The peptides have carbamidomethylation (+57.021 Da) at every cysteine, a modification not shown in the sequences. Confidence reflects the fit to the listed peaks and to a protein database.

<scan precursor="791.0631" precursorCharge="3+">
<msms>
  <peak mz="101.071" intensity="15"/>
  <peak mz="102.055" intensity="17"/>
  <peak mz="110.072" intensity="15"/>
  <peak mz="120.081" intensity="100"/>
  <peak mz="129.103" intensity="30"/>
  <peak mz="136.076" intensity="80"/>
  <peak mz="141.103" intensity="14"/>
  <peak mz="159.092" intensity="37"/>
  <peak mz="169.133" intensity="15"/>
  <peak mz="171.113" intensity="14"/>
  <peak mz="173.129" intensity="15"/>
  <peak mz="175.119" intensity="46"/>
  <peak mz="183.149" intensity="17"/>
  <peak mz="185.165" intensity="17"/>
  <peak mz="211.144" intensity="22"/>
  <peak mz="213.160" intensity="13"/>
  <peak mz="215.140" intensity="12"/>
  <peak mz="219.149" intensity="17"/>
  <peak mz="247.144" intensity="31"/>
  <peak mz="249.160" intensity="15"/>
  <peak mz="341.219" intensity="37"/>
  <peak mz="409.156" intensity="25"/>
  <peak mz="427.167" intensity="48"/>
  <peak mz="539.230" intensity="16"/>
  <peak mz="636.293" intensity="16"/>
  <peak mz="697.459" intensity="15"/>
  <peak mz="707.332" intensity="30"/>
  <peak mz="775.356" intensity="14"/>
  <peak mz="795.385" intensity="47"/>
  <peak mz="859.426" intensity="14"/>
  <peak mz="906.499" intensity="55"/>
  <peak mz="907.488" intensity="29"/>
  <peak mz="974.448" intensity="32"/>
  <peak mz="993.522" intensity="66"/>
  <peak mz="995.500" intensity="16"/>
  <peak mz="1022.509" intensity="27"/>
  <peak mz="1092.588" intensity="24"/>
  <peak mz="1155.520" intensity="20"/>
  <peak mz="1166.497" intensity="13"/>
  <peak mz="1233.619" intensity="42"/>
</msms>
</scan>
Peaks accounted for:
y8: 906.499
y9: 993.522
y10: 1092.588
b2: 213.160
b11: 1166.497
y1-H2O: 129.103
a2: 185.165
Imm-E: 102.055
Imm-F: 120.081
Imm-Y: 136.076
Best candidate: VLECFGCGTAAIVSPVEALSYK
How sure: tentative, 60%
Other possibilities: none of these, tentative, 40%

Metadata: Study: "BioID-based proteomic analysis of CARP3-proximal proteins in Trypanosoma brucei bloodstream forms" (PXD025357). The sample comes from Trypanosoma brucei. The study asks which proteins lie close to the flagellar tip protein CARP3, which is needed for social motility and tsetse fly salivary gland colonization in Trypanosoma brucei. The sample was digested using trypsin. Which instrument? Q Exactive. Where isotope peaks gave a fragment's charge, it was converted to its singly charged m/z.